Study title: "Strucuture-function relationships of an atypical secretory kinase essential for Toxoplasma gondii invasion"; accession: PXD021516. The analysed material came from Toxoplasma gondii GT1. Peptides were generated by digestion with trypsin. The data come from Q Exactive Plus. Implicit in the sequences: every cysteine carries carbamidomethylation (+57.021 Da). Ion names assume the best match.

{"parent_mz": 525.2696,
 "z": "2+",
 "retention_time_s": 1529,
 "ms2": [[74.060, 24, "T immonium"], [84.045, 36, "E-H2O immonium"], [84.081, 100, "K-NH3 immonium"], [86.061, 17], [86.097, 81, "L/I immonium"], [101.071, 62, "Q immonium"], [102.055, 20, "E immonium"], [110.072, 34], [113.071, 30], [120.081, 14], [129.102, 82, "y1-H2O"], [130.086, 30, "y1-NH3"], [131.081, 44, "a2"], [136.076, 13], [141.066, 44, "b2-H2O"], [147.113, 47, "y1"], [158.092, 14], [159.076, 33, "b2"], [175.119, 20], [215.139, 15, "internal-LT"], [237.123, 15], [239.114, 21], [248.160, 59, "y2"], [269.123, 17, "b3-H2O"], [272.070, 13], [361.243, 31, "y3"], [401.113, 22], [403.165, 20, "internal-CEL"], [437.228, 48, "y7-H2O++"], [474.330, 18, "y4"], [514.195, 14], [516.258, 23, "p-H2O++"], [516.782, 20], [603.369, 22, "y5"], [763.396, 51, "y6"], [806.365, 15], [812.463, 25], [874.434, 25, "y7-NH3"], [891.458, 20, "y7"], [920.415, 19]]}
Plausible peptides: {"GTQCELLTK": "very strong, 99%"}
Mods: only the fixed ones
Molecular formula: C43H76N12O16S
Calculated monoisotopic mass: 1048.5223 Da
Intensity explained: 76%
Cleavages seen: 7 of 8
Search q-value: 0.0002
Protein match: UMP-CMP kinase (TGGT1_257740, S7W7X0)
Location: 234-242
Observed mass: 1048.525 Da